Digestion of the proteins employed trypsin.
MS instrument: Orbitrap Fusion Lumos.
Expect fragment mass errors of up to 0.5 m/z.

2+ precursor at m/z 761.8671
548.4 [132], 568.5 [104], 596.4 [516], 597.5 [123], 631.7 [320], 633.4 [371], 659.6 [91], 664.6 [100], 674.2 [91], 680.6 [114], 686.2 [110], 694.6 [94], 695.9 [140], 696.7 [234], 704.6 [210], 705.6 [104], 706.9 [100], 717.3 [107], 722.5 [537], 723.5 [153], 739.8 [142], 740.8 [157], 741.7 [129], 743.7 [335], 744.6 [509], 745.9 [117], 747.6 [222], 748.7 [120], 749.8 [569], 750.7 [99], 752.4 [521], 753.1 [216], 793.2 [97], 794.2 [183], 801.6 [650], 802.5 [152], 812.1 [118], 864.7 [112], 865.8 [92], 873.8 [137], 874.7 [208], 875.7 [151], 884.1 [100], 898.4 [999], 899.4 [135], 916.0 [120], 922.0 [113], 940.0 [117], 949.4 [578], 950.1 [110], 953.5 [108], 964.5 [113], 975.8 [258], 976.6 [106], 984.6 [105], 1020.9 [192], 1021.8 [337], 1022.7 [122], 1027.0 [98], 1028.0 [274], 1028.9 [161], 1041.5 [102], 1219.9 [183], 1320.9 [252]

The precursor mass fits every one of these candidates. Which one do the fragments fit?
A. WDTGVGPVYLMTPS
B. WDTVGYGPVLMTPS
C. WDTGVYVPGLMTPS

B, that is, WDTVGYGPVLMTPS. Matched b and y ions: 6 for A, 9 for B and 7 for C.

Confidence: 0.98
Peak identities: 548.4: y5, 694.6: a6, 704.6: b6-H2O, 705.6: b6-H2O+i, 722.5: b6, 723.5: b6+i, 744.6: y7, 753.1: parent-H2O^2, 801.6: y8, 802.5: y8+i, 975.8: b9, 976.6: b9+i, 1021.8: y10, 1022.7: y10+i, 1219.9: b11, 1320.9: b12